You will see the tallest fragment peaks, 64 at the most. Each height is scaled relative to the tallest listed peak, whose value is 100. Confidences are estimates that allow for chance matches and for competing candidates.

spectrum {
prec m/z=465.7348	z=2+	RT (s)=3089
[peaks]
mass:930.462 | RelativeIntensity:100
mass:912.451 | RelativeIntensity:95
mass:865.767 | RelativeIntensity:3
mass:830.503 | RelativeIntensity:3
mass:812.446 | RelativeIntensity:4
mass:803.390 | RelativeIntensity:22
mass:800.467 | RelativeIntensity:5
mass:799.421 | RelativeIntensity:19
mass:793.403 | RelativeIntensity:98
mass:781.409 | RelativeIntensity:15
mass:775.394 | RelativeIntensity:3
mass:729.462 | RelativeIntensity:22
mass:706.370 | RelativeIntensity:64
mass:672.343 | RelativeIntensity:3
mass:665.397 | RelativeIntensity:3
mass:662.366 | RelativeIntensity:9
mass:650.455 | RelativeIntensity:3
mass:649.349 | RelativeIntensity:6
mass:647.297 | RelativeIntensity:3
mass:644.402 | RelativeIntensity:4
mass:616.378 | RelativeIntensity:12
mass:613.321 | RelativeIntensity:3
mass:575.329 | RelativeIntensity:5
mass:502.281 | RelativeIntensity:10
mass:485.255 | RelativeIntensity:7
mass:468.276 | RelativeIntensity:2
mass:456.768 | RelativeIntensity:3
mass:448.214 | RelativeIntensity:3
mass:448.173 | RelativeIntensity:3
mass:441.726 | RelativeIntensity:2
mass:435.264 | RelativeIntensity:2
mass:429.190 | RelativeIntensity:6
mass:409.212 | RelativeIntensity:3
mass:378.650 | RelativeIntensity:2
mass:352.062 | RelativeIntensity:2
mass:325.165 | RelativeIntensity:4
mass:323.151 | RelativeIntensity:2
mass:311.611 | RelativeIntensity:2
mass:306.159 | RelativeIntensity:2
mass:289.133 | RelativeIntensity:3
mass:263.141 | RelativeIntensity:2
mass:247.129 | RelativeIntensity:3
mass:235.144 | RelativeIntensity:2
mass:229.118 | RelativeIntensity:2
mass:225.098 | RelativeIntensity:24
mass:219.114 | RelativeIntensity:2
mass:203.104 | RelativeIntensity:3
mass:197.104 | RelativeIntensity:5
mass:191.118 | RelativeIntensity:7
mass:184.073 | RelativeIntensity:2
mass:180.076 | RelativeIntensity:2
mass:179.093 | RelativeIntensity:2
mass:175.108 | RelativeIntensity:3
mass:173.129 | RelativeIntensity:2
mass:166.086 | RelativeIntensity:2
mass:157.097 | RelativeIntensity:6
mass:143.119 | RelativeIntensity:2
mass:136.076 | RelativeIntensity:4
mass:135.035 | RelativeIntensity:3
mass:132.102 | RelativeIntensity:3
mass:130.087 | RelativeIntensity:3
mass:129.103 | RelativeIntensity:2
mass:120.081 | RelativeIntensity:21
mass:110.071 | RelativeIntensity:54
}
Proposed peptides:
1. HSGFPVRM: 0.99
Formula: C41H63N13O10S | Precursor mass error: +1.0 ppm | Bonds covered: 6 of 7 | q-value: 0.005 | Protein match: Homeodomain-interacting protein kinase 1 (HIPK1, Q86Z02) | Position in protein: 669-676 | Protein's organism: Homo sapiens | Order taken from the database: P5-V6
Interpreted peaks:
mz,ion
306.159,y2+
502.281,y4+
649.349,y5+
706.370,y6+
793.403,y7+
225.098,b2+
429.190,b4+
781.409,b7+
289.133,y2-NH3+
485.255,y4-NH3+
775.394,y7-H2O+
197.104,a2+
930.462,precursor+
110.071,immonium H
120.081,immonium F

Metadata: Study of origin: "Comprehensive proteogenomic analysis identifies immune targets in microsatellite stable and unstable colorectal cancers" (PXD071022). Sampled organism(s): Homo sapiens. Experimental condition: material: primary tumor tissue (colon); clinical group: gastrointestinal stromal tumor; extract: HLA class I peptides (W6/32 immunoprecipitation). These peptides were analyzed without prior protease digestion. The experiment used Orbitrap Ascend as its mass spectrometer.